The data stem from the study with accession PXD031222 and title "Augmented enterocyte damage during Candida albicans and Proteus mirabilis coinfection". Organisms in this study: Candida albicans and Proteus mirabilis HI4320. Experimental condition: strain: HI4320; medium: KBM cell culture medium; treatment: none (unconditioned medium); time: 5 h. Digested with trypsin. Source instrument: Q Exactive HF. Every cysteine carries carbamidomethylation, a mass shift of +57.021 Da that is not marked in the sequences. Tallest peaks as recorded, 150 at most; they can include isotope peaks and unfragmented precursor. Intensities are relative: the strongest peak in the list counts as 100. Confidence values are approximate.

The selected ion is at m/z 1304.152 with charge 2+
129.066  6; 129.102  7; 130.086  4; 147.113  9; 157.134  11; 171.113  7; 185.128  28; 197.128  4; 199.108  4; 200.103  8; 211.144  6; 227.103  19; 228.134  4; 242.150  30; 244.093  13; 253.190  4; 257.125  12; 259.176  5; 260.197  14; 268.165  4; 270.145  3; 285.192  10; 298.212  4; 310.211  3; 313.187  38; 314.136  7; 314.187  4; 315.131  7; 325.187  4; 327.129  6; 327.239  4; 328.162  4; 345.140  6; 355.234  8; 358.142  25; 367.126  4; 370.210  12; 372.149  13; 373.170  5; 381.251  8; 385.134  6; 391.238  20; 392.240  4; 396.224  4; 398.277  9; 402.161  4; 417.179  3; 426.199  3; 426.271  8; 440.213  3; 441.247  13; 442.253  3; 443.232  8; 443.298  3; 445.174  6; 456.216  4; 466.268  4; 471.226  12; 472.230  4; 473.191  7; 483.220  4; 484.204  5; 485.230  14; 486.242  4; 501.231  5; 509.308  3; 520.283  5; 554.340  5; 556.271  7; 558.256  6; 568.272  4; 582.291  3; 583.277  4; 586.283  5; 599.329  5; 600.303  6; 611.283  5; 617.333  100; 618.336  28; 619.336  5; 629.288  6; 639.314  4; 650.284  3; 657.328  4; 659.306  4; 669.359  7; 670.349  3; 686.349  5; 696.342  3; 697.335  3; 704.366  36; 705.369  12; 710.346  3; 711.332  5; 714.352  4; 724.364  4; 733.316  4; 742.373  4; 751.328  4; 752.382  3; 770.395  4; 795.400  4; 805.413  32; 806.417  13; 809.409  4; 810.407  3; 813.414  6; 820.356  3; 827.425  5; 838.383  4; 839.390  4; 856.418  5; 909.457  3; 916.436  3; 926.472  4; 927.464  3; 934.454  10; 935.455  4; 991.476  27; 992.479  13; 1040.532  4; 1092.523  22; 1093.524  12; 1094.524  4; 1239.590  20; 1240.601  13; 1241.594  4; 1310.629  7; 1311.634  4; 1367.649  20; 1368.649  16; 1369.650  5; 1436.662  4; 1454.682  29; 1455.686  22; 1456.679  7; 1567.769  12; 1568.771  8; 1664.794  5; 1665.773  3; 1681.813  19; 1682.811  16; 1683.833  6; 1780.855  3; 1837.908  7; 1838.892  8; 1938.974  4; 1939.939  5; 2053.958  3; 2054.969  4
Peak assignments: GA internal (129.066), y1-18 (129.102), y1-17 (130.086), y1 (147.113), a2 (157.134), LG internal (171.113), b2 (185.128), PE-28 internal (199.108), AQ internal (200.103), PE internal (227.103), NL internal (228.134), ALG internal (242.150), QD internal (244.093), GAQ internal (257.125), y2 (260.197), b3 (298.212), ALGA internal (313.187), SPE internal (314.136), ALGA internal 13C (314.187), AQD internal (315.131), QDT-18 internal (327.129), a4 (327.239), QDT internal (345.140), b4 (355.234), PEM internal (358.142), LGAQ internal (370.210), GAQD internal (372.149), DTGV internal (373.170), y3 (391.238), y3 13C (392.240), a5 (398.277), QDTG internal (402.161), b5 (426.271), SPEM internal (445.174), PEML internal (471.226), PEML internal 13C (472.230), y4 (520.283), y5-17 (600.303), y5 (617.333), y5 13C (618.336), y5 13C2 (619.336), b7 (669.359), y6-18 (686.349), y6 (704.366), y6 13C (705.369), y7 (805.413), y7 13C (806.417), b9-18 (809.409), b9-18 13C (810.407), b9 (827.425), y8-18 (916.436), y8 (934.454), y8 13C (935.455), y9 (991.476), y9 13C (992.479), b11 (1040.532), y10 (1092.523), y10 13C (1093.524), y10 13C2 (1094.524), y11 (1239.590), y11 13C (1240.601), y11 13C2 (1241.594), y12 (1310.629), y12 13C (1311.634), y13 (1367.649), y13 13C (1368.649), y13 13C2 (1369.650), y14-18 (1436.662), y14 (1454.682), y14 13C (1455.686), y14 13C2 (1456.679), y15 (1567.769), y15 13C (1568.771), y16-17 (1664.794), y16 (1681.813), y16 13C (1682.811), y18 (1837.908), y20 (2053.958), y20 13C (2054.969)
Peptide call: IALGAQDTGVNLSGAFTGETSPEMLK
Posterior probability: 0.99
Formula: C112H183N29O40S
Intensity explained: 74%
Protein match: Triosephosphate isomerase (tpiA, B4F161)
Location: 59-84